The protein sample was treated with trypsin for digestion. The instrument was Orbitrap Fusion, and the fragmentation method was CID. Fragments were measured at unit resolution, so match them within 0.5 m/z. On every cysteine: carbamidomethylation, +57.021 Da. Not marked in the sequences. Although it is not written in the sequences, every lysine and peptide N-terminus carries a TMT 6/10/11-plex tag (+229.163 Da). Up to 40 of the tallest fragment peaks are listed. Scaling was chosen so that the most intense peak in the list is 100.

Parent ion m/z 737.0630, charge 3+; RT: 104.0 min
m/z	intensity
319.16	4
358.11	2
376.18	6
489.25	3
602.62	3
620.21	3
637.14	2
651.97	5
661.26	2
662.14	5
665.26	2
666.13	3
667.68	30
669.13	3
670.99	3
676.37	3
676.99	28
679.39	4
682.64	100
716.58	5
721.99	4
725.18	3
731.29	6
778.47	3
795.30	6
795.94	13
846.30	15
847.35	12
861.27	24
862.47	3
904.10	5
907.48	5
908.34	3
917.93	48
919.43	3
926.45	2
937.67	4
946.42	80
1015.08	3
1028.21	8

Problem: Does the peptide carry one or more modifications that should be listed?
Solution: The answer is no.

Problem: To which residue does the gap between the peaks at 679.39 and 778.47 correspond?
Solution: The gap amounts to 99.08; the matching residue is valine (V) at residue mass 99.07.

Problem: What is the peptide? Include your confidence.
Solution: TFNSVEVKPEMIGHY (confidence 0.99)

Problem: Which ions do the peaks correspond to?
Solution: 319.16 = y(2); 376.18 = y(3); 489.25 = y(4); 620.21 = y(5); 651.97 = y(9)(2+); 676.99 = b(14)(3+); 679.39 = b(4); 682.64 = b(8)(2+); 716.58 = y(10)(2+); 778.47 = b(5); 795.94 = b(10)(2+); 846.30 = y(7); 861.27 = b(11)(2+); 907.48 = b(6); 908.34 = b(6)+i; 917.93 = b(12)(2+); 946.42 = b(13)(2+)

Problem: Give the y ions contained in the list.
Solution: y2, y3, y4, y5, y7, y9 and y10.